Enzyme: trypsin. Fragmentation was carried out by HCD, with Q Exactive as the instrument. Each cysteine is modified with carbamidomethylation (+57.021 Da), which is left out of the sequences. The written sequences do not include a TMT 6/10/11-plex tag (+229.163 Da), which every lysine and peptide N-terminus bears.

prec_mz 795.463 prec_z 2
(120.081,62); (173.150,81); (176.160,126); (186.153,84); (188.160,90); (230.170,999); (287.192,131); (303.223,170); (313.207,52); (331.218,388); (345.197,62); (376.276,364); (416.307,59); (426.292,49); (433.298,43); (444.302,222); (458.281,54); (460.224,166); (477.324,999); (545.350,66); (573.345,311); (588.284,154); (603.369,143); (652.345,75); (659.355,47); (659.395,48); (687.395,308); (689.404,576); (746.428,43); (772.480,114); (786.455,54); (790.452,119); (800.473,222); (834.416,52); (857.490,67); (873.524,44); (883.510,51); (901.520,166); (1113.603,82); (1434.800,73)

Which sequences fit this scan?
TLENLTPDTK
Probability correct: 0.99

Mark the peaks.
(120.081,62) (n/a); (173.150,81) (n/a); (176.160,126) (n/a); (186.153,84) (n/a); (188.160,90) (n/a); (230.170,999) (intact tag); (287.192,131) (n/a); (303.223,170) (a1); (313.207,52) (n/a); (331.218,388) (b1); (345.197,62) (n/a); (376.276,364) (y1); (416.307,59) (a2); (426.292,49) (b2-H2O); (433.298,43) (n/a); (444.302,222) (b2); (458.281,54) (n/a); (460.224,166) (n/a); (477.324,999) (y2); (545.350,66) (a3); (573.345,311) (b3); (588.284,154) (n/a); (603.369,143) (n/a); (652.345,75) (n/a); (659.355,47) (n/a); (659.395,48) (a4); (687.395,308) (b4); (689.404,576) (y4); (746.428,43) (n/a); (772.480,114) (a5); (786.455,54) (prec-H2O^2+); (790.452,119) (y5); (800.473,222) (b5); (834.416,52) (n/a); (857.490,67) (n/a); (873.524,44) (a6); (883.510,51) (b6-H2O); (901.520,166) (b6); (1113.603,82) (b8); (1434.800,73) (n/a)